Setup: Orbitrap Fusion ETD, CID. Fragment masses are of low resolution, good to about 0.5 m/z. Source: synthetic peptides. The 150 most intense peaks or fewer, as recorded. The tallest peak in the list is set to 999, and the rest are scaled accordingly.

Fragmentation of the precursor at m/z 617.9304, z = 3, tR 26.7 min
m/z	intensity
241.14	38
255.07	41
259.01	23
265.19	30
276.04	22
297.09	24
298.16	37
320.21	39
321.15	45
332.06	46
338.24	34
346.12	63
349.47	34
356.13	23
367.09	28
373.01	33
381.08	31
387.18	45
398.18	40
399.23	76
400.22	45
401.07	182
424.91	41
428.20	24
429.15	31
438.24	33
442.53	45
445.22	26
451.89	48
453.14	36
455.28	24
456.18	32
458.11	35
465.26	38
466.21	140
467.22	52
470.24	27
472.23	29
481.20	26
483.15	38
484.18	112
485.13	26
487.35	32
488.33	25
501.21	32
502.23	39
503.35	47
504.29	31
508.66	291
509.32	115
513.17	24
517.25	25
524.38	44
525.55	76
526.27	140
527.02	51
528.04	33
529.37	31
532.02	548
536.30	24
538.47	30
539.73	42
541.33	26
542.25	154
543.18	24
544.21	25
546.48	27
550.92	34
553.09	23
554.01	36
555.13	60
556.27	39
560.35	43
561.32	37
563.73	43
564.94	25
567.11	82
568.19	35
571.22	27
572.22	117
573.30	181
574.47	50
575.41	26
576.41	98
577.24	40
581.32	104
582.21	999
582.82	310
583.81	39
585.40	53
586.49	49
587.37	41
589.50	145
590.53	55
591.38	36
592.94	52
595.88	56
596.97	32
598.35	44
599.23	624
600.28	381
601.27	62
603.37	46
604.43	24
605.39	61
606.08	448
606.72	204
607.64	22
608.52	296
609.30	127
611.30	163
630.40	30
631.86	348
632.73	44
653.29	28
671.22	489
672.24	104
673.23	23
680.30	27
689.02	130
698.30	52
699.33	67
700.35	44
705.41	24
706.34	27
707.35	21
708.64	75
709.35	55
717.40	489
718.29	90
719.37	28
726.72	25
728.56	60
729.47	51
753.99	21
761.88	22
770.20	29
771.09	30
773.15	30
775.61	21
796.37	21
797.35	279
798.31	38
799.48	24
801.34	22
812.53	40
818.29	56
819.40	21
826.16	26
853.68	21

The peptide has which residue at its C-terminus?
The residue is arginine (R).

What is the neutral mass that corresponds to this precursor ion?
By the relation M = (m/z − 1.00728) × 3, M is 1850.769 Da.

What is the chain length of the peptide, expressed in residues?
Residues: 15.

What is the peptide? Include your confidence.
{"EEC(+57.02)GNVFNEC(+57.02)SHLTR": "99%"}

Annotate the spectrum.
* 526.27 = y4
* 508.66 = y8(2+)
* 582.21 = y9(2+)
* 631.86 = y10(2+)
* 689.02 = y11(2+)
* 717.40 = y12(2+)
* 797.35 = y13(2+)
* 532.02 = y13(3+)
* 401.07 = b3-H2O
* 572.22 = b5-H2O
* 671.22 = b6-H2O
* 611.30 = b10-H2O(2+)
* 573.30 = y9-H2O(2+) or b5-NH3

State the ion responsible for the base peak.
At m/z 582.21: y9(2+), corresponding to the last 9 residues (FNECSHLTR), charge 2+.

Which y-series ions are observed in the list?
y4, y8, y9, y10, y11, y12 and y13.

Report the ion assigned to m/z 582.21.
m/z 582.21 is labelled y9(2+), which refers to the last 9 residues (FNECSHLTR), charge 2+.